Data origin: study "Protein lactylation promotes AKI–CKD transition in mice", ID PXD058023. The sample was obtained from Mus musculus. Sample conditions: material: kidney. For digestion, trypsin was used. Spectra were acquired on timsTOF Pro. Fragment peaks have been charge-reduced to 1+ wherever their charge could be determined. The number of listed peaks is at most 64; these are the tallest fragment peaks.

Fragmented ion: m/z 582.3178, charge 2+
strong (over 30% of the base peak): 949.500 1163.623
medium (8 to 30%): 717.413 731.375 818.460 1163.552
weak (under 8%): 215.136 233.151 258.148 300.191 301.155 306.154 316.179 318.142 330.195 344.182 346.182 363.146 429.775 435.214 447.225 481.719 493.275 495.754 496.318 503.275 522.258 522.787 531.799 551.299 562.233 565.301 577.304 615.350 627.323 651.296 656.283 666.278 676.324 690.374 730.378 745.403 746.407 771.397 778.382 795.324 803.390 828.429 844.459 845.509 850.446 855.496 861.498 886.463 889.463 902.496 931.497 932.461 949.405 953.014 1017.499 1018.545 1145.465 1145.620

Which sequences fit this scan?
  TIMTK(+86.04)DLQK: 85%
  TIMTKDLQK(+86.04): 5%

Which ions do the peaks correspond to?
- 949.50: y7
- 1163.62: precursor
- 818.46: y6
- 717.41: y5
- 503.28: y4
- 931.50: y7-18
- 522.79: y8-18^2+
- 258.15: y2-17
- 932.46: y7-17
- 889.46: b7
- 531.80: y8^2+
- 346.18: b3
- 447.23: b4
- 215.14: b2

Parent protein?
ATP-binding cassette sub-family C member 2 (Abcc2, Q8VI47), residues 243 to 251; the same sequence is also encoded elsewhere (other genes: 1).

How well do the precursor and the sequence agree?
The theoretical m/z is 582.3207, which gives an error of -4.9 ppm.

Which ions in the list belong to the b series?
b2, b3, b4 and b7.

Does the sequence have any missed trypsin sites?
The peptide contains none.